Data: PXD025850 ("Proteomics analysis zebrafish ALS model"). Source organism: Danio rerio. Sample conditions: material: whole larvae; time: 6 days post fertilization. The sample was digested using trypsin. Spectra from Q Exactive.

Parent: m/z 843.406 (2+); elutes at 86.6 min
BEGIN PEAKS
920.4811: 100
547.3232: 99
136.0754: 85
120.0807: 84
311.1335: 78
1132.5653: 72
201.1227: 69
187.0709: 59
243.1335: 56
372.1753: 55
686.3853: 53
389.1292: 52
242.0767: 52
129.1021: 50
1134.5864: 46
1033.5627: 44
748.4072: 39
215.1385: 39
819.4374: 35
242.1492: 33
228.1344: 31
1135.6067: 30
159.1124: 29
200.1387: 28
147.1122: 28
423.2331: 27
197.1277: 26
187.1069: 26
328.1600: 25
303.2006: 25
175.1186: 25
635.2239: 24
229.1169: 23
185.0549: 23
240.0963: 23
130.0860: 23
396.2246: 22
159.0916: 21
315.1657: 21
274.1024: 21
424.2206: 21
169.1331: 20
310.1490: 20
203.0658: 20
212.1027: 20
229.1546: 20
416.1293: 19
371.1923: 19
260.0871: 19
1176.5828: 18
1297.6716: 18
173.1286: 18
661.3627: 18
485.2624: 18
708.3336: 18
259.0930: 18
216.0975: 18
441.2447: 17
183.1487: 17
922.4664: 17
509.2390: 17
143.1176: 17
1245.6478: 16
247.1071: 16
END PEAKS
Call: DSGEYTITASNPFGVK 99%
Elemental formula: C74H112N18O27
Bond coverage: 10 of 15
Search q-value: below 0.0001
Source protein: Titin isoform X1 (ttn.1, A0AC58GHJ4)
Location: 14769-14784
Measured neutral mass: 1684.797 Da
Explained peaks: 147.1122 [y1], 303.2006 [y3], 547.3232 [y5], 661.3627 [y6], 819.4374 [y8], 920.4811 [y9], 1033.5627 [y10], 1297.6716 [y12], 203.0658 [b2], 260.0871 [b3], 389.1292 [b4], 129.1021 [y1-H2O], 130.0860 [y1-NH3], 229.1546 [y2-NH3], 185.0549 [b2-H2O], 242.0767 [b3-H2O], 635.2239 [b6-H2O], 274.1024 [internal-SGE], 120.0807 [imm(F)], 136.0754 [imm(Y)]